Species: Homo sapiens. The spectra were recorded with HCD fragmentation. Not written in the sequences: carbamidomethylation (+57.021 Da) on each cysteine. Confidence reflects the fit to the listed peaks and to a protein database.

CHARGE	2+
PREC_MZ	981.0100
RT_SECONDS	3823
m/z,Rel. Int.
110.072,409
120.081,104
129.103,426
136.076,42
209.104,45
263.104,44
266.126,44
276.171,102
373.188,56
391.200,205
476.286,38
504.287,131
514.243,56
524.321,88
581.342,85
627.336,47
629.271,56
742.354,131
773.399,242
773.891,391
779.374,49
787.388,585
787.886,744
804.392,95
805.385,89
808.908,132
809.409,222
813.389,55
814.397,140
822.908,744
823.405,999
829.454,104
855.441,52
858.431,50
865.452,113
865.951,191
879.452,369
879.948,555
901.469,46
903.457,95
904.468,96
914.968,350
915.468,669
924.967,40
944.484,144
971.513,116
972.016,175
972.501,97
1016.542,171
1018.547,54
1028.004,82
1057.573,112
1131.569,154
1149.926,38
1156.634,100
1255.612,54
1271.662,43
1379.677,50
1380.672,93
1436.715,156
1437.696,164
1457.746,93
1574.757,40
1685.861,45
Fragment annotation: immonium H (110.072); immonium F (120.081); internal-HA (209.104); internal-FD (263.104); internal-GHA (266.126); b_2 (276.171); b_3-H2O (373.188); b_3 (391.200); a_4 (476.286); b_4 (504.287); y_5 (524.321); y_6 (581.342); y_12-H2O++ (627.336); b_14++ (787.388); b_14++ isotope (787.886); b_7 (804.392); b_15-NH3++ (814.397); b_15++ (822.908); b_15++ isotope (823.405); y_8 (829.454); b_16++ (879.452); b_16++ isotope (879.948); b_8 (903.457); b_8 isotope (904.468); b_17++ (914.968); b_17++ isotope (915.468); y_9 (944.484); parent-H2O++ (971.513); parent-H2O++ isotope (972.016); b_9 (1016.542); y_10 (1057.573); b_10 (1131.569); y_11 (1156.634); y_12 (1271.662); b_12 (1379.677); b_12 isotope (1380.672); b_13 (1436.715)
Likeliest peptide: KFDLGQDVIDFTGHALAL at M+1 (confidence 90%)
Mods: none
Chemical formula: C90H138N22O27
Monoisotopic mass: 1959.0102 Da
Intensity explained: 73%
Measured neutral mass: 1960.005 Da (M+1 peak)